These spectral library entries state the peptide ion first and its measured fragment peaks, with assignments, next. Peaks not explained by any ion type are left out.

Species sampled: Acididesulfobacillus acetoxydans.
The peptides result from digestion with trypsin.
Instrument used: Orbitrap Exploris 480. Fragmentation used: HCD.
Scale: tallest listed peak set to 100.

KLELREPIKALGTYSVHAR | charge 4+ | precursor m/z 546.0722
110.072 36 H immonium
136.076 67 Y immonium
143.119 20 int(LG-CO)
157.134 12 int(AL-CO)
171.114 10 int(LG)
175.120 25 y1
185.130 8 int(AL)
192.112 30 y3(2+)
246.157 12 y2
285.163 11 y5(2+)
366.695 18 y6(2+)
383.216 61 y3
417.219 11 y7(2+)
445.729 15 y8(2+)
482.285 30 y4
541.571 17 p-H2O(4+)
541.817 48 p-NH3(4+)
542.063 82 p-NH3(4+) M+1
542.317 48 p-NH3(4+) M+2
554.355 11 b9(2+)
569.319 100 y5
581.364 14 b10-NH3(2+)
589.872 11 b10(2+)
601.839 13 y11(2+)
604.350 8 y16(3+)
647.367 21 y17(3+)
685.060 34 y18(3+)
732.382 38 y6
752.438 9 b6-NH3
841.990 14 b15-NH3(2+)
850.490 14 b15(2+)
890.450 47 y8
900.040 9 b16(2+)
979.595 14 b8
1003.539 10 y9
Reliability: high, 99%

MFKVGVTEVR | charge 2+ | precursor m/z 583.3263
101.108 2 K immonium
102.056 2 E immonium
104.053 8 M immonium
120.081 5 F immonium
175.120 8 y1
228.173 2 int(KV)
231.100 2 int(TE)
251.123 32 a2
257.164 1 y2-NH3
274.189 13 y2
276.172 13 int(FK)
279.117 7 b2
375.241 2 int(FKV)
403.234 4 y3
407.214 7 b3
435.758 4 y8-NH3(2+)
444.272 33 y8(2+)
478.288 2 a4
488.269 5 b4-H2O
504.281 11 y4
506.282 22 b4
517.805 12 y9(2+)
563.304 2 b5
574.320 1 p-H2O(2+)
574.815 2 p-NH3(2+)
603.351 9 y5
643.348 2 y6-NH3
660.370 100 y6
759.440 87 y7
887.537 34 y8
1034.606 8 y9
Reliability: high, 99%

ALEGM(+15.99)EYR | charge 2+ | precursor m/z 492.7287
102.055 10 E immonium
104.053 26 M immonium
112.088 2 R-NH3 immonium
136.076 5 Y immonium
157.110 2 y1-H2O
157.134 100 a2
158.094 3 y1-NH3
175.120 15 y1
185.129 38 b2
298.632 2 y4-H2O(2+)
338.184 16 y2
449.217 4 y3-H2O
457.212 5 y7(2+)
467.228 9 y3
607.286 34 y5-CH4SO
614.262 2 y4
671.286 48 y5
736.329 70 y6-CH4SO
782.319 8 y6-H2O
800.329 74 y6
913.412 3 y7
Reliability: high, 99%

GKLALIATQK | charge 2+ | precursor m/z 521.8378
101.072 22 Q immonium
129.103 100 y1-H2O
130.087 5 y1-NH3
147.114 9 y1
169.098 10 b2-NH3
186.125 44 b2
257.163 5 y2-H2O
275.172 5 y2
281.198 15 b3-H2O
298.213 4 int(LAL)
299.209 13 b3
370.246 8 b4
376.221 5 y3
447.260 15 y4
483.333 7 b5
560.344 14 y5
744.469 40 y7
857.551 33 y8
Reliability: high, 99%

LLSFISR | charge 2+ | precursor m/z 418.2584
120.082 1 F immonium
175.120 5 y1
199.182 38 a2
201.125 2 int(LS)
207.115 3 int(SF-CO)
227.177 11 b2
235.109 4 int(SF)
245.126 3 y2-NH3
262.152 3 y2
314.211 1 b3
348.194 2 int(LSF)
352.711 1 y6-H2O(2+)
358.212 1 y3-NH3
375.238 8 y3
409.251 1 p-H2O(2+)
522.306 11 y4
591.330 4 y5-H2O
609.339 100 y5
704.415 4 y6-H2O
722.423 17 y6
Reliability: high, 99%